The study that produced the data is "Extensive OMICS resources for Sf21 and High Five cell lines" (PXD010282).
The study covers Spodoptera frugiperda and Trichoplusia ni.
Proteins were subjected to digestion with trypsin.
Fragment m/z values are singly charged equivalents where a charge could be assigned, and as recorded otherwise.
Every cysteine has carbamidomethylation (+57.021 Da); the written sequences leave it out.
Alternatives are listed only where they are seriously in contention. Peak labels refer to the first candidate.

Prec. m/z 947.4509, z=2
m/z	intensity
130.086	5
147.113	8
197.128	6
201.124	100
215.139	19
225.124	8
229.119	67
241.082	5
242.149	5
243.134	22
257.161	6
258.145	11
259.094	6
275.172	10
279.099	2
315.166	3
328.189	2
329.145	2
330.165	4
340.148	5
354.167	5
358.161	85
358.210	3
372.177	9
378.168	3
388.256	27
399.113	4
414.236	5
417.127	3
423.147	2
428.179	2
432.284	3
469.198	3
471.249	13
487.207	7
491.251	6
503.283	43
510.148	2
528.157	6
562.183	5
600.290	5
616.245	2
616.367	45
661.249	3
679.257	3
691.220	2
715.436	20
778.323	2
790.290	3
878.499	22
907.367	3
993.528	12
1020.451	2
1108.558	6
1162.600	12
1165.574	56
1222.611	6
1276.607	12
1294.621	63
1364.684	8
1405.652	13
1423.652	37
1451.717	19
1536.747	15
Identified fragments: 130.09 [y(1)-17]; 147.11 [y(1)]; 201.12 [a(2)]; 215.14 [int. IE-28]; 225.12 [int. IE-18]; 229.12 [b(2)]; 241.08 [int. EE-18]; 242.15 [int. LQ]; 243.13 [int. IE]; 257.16 [y(2)-18]; 258.15 [y(2)-17]; 259.09 [int. EE]; 275.17 [y(2)]; 279.10 [int. DY]; 328.19 [int. VLD]; 330.17 [a(3)]; 340.15 [b(3)-18]; 354.17 [int. ELE-18]; 358.16 [b(3)]; 372.18 [int. ELE]; 378.17 [int. DYV]; 388.26 [y(3)]; 417.13 [int. EGDD]; 471.25 [b(4)]; 491.25 [int. DYVL]; 503.28 [y(4)]; 600.29 [b(5)]; 616.37 [y(5)]; 715.44 [y(6)]; 878.50 [y(7)]; 993.53 [y(8)]; 1108.56 [y(9)]; 1165.57 [y(10)]; 1276.61 [y(11)-18]; 1294.62 [y(11)]; 1405.65 [y(12)-18]; 1423.65 [y(12)]; 1536.75 [y(13)]
Best candidate: DIELEEGDDYVLDLQK (0.99)
Calculated mass: 1892.8891 Da; Precursor mass error: -1.0 ppm; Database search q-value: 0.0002; Neutral mass: 1892.887 Da; Order not shown by the fragments: D1-I2